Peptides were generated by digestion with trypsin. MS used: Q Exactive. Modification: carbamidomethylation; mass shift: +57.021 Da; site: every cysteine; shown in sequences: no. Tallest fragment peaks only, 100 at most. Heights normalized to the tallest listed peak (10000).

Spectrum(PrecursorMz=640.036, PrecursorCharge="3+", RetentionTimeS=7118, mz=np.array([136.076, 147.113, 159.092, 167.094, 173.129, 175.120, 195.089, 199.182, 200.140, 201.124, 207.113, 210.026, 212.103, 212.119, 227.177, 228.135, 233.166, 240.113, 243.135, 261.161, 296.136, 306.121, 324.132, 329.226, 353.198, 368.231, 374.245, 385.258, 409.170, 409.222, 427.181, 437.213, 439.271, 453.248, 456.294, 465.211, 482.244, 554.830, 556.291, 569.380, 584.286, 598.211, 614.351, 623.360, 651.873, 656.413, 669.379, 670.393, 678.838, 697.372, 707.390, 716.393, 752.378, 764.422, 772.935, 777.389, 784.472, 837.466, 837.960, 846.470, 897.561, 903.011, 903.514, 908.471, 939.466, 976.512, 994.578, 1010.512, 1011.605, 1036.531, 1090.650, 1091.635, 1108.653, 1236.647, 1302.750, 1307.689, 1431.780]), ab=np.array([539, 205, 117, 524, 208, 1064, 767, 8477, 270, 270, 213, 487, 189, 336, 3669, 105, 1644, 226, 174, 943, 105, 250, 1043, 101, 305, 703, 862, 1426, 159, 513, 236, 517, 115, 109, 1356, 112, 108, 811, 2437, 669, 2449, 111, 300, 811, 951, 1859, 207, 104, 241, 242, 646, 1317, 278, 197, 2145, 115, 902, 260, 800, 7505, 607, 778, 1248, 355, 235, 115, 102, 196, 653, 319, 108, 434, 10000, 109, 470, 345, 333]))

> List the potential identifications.
IIFLEGHPNLQSLAPLR, probability 99%

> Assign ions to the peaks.
167.09 (int(GH-CO)), 173.13 (int(SL-CO)), 175.12 (y1), 195.09 (int(GH)), 199.18 (a2), 200.14 (int(NL-CO)), 201.12 (int(SL)), 212.10 (int(PN)), 227.18 (b2), 228.14 (int(NL)), 233.17 (int(IF-CO)), 243.14 (int(LE)), 261.16 (int(IF)), 306.12 (int(EGH-H2O)), 324.13 (int(EGH)), 368.23 (y3-NH3), 374.25 (b3), 385.26 (y3), 439.27 (y4-NH3), 453.25 (int(PNLQ)), 456.29 (y4), 554.83 (y10^2+), 569.38 (y5), 614.35 (y11-H2O^2+), 623.36 (y11^2+), 651.87 (y12^2+), 656.41 (y6), 707.39 (y13-H2O^2+), 716.39 (y13^2+), 764.42 (y14-NH3^2+), 772.94 (y14^2+), 784.47 (y7), 837.47 (y15-H2O^2+), 837.96 (y15-NH3^2+), 846.47 (y15^2+), 897.56 (y8), 903.01 (y16^2+), 903.51 (y16^2+ iso1), 994.58 (y9-NH3), 1011.61 (y9), 1090.65 (y10-H2O), 1091.64 (y10-NH3), 1108.65 (y10), 1431.78 (y13)

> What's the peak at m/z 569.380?
m/z 569.380: y5, the last 5 residues (LAPLR), charge 1+.

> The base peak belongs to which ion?
m/z 1108.653 is y10: the last 10 residues (PNLQSLAPLR), charge 1+.

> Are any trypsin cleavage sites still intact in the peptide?
No.